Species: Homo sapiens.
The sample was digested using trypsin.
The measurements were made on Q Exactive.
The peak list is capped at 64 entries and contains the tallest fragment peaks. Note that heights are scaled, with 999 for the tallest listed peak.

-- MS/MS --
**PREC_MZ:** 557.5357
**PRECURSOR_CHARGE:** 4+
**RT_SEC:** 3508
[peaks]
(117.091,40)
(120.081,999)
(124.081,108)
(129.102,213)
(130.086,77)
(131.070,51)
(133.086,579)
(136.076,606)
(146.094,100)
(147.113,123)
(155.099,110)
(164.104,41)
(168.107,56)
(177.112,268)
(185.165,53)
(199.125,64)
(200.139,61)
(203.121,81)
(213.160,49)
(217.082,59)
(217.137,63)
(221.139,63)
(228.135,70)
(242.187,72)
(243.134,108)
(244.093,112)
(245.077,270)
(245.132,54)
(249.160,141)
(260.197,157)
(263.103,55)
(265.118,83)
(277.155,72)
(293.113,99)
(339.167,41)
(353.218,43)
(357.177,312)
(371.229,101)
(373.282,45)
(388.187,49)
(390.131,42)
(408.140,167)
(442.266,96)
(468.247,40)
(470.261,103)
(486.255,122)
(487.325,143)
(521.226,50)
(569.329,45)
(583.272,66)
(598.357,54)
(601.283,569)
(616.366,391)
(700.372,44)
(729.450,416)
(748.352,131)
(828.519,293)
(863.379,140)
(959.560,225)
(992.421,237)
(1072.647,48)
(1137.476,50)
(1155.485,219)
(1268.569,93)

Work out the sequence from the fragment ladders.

With a charge of 4+, the precursor at m/z 557.5357 amounts to 2226.114 Da as a neutral molecule.

y series (read from the C-terminus; start 19.018, water plus a proton):
y1 147.113: +128.095 = K
y2 260.197: +113.084 = L/I
y3 373.282: +113.085 = L/I
y4 487.325: +114.043 = N
y5 616.366: +129.041 = E
y6 729.450: +113.084 = L/I
y7 828.519: +99.069 = V
y8 959.560: +131.041 = M
y9 1072.647: +113.087 = L/I
From the end of the y ladder to the whole peptide (MH+): 1154.47 = a gap that this step does not resolve

b series | from N-terminus | start H+ (1.007):
b2 242.187: +241.180 = a gap consistent with K + L/I
b3 371.229: +129.042 = E
b4 486.255: +115.026 = D
b5 601.283: +115.028 = D
b6 748.352: +147.069 = F
b7 863.379: +115.027 = D
b8 992.421: +129.042 = E
b9 1155.485: +163.064 = Y
b10 1268.569: +113.084 = L/I

These singly charged ions give only part of the sequence: <gap 241.180>EDDFDEYLMVLENLLK. Read L as L or I.

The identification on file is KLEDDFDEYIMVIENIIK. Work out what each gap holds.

241.180 Da is KL, whose residues add up to 241.179.
Its calculated mass is 2226.113 Da, and the precursor gives 2226.114.

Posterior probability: 99%
Fragment assignments: y1 (147.113); y2 (260.197); y3 (373.282); y4 (487.325); y5 (616.366); y6 (729.450); y7 (828.519); y8 (959.560); y9 (1072.647); b2 (242.187); b3 (371.229); b4 (486.255); b5 (601.283); b6 (748.352); b7 (863.379); b8 (992.421); b9 (1155.485); b10 (1268.569); y1-H2O (129.102); y1-NH3 (130.086); y5-H2O (598.357); b3-H2O (353.218); b3-H2O++ (177.112); b4-H2O (468.247); b5-H2O (583.272); b9-H2O (1137.476); internal VI-CO (185.165); internal NI-CO (200.139); internal VI (213.160); internal ED-CO (217.082); internal IM-CO (217.137); internal NI (228.135); internal LE (243.134); internal EN (244.093); internal ED (245.077); internal IM (245.132); internal YI-CO (249.160); internal DF (263.103); internal EY-CO (265.118); internal YI (277.155); internal EY (293.113); internal IEN-H2O (339.167); internal IEN (357.177); internal DEY-H2O (390.131); internal DEY (408.140); internal IENI (470.261); internal DEYI (521.226); F immonium (120.081); Y immonium (136.076)